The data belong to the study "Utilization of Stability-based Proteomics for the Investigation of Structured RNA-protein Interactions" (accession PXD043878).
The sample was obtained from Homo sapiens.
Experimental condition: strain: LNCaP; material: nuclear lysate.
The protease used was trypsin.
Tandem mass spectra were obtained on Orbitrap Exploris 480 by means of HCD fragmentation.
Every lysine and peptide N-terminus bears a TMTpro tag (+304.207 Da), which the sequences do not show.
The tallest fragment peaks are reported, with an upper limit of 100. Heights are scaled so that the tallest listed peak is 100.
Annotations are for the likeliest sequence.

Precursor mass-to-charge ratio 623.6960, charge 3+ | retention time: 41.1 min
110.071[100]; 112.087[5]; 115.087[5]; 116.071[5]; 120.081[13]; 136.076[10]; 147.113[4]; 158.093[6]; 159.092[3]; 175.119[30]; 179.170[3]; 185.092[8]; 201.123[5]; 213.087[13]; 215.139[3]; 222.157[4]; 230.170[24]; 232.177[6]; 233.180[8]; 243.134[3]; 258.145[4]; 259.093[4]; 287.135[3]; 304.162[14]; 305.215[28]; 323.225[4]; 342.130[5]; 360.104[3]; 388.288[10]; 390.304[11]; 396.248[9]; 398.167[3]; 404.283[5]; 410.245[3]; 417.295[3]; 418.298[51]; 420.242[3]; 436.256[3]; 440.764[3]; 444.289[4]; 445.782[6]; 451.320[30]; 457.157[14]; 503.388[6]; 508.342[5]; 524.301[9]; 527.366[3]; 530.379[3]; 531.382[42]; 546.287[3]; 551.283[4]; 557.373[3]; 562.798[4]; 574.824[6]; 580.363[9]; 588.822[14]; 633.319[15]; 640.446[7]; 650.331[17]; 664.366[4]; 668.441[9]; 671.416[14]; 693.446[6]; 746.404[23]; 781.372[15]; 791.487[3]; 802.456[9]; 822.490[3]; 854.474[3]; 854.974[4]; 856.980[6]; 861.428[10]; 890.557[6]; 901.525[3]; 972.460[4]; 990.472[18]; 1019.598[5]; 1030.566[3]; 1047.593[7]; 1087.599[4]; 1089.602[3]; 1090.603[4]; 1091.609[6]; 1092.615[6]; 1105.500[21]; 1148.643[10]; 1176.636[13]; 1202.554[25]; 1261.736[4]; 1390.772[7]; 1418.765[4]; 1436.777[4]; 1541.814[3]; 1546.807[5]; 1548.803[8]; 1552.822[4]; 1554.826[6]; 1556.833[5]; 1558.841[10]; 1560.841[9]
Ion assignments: 451.32: y1, 580.36: y2, 693.45: y3, 822.49: y4, 410.25: b4 2+, 1047.59: b6, 524.30: b6 2+, 1176.64: b7, 588.82: b7 2+, 1418.77: b9, 557.37: b2-NH3, 671.42: b3-NH3, 802.46: b4-NH3, 901.53: b5-NH3, 1030.57: b6-NH3, 1019.60: a6, 1148.64: a7, 1390.77: a9, 112.09: imm R-NH3, 305.22: whole tag
Best hit: RINMVEELEK
Reliability: 0.90
PTMs: only the fixed ones
Theoretical neutral mass: 1868.0687 Da
Precursor mass error: -1.3 ppm
Bond coverage: 5 of 9
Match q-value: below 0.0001
Organism: Homo sapiens
Neutral mass: 1868.066 Da